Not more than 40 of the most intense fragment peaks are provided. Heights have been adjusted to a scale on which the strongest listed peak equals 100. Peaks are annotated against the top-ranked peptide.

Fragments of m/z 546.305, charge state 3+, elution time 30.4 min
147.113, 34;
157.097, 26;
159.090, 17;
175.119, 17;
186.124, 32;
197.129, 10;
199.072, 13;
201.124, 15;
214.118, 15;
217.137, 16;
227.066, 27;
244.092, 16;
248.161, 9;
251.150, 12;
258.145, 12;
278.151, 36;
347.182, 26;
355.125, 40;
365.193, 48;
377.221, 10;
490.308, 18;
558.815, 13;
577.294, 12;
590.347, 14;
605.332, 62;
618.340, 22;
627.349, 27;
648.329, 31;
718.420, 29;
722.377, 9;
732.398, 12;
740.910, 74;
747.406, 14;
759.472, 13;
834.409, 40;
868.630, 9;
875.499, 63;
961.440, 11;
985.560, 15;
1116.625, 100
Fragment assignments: {"147.113": "y1", "248.161": "y2", "590.347": "y5", "1116.625": "y10", "558.815": "y10(2+)", "627.349": "y11(2+)", "740.910": "y13(2+)", "157.097": "b2", "618.340": "b6", "732.398": "y13-17(2+)", "365.193": "b7-17(2+)"}
First choice: GVNLHPQTSLTQLTK (confidence 0.99)
Elemental formula: C71H121N21O23 | Calculated mass: 1635.8944 Da | Bond coverage: 7 of 14 | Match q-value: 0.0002

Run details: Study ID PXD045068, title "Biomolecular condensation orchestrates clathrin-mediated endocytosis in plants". Sampled organism(s): Arabidopsis thaliana. Sample conditions: strain: PSB-D; material: cell suspension culture. For digestion, trypsin was used. MS/MS acquired on Q Exactive.